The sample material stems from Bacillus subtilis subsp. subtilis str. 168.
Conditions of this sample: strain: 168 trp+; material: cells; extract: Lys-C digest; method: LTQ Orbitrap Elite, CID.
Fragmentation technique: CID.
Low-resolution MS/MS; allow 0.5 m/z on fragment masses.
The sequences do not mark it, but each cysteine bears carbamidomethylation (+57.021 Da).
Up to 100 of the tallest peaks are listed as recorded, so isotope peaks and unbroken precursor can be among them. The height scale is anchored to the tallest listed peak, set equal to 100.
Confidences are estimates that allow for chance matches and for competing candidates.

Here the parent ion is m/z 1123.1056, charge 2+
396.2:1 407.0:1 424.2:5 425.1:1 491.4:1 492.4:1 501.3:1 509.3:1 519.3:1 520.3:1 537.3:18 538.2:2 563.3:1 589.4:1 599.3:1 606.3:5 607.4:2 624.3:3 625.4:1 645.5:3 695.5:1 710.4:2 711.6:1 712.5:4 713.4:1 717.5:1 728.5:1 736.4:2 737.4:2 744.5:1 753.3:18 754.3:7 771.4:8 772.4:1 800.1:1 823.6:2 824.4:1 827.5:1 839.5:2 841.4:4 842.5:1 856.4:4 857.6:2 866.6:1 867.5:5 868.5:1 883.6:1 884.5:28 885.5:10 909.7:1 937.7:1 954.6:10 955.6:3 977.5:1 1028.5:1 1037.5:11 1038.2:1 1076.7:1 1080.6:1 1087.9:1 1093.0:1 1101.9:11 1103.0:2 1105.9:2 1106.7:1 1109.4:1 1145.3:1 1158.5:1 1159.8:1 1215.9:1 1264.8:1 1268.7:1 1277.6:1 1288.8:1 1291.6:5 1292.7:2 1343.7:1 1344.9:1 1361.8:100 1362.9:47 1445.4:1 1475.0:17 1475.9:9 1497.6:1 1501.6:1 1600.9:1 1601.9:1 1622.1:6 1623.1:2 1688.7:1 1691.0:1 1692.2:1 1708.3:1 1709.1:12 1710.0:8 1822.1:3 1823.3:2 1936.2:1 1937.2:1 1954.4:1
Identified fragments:
424.2 b3
425.1 b3 M+1
537.3 b4
538.2 b4 M+1
606.3 b5-H2O
607.4 b5-H2O M+1
624.3 b5
625.4 b5 M+1
645.5 y7
753.3 b6-H2O
771.4 b6
772.4 b6 M+1
856.4 a7
857.6 y9
867.5 b7-NH3
868.5 b7-NH3 M+1
884.5 b7
885.5 b7 M+1
954.6 y10
955.6 y10 M+1
1037.5 y19^2
1101.9 y11
1103.0 y11 M+1
1291.6 b10
1292.7 b10 M+1
1361.8 y13
1362.9 y13 M+1
1475.0 y14
1475.9 y14 M+1
1622.1 y15
1623.1 y15 M+1
1709.1 y16
1710.0 y16 M+1
1822.1 y17
1823.3 y17 M+1
Leading candidate: (+43.01)-EHNISFIPYFPLVSGLLAGK
Conf.: strong
Mods: carbamylation on the N-terminus; Precursor mass error: +1.0 ppm; Matched intensity: 83%; Neutral mass: 2244.197 Da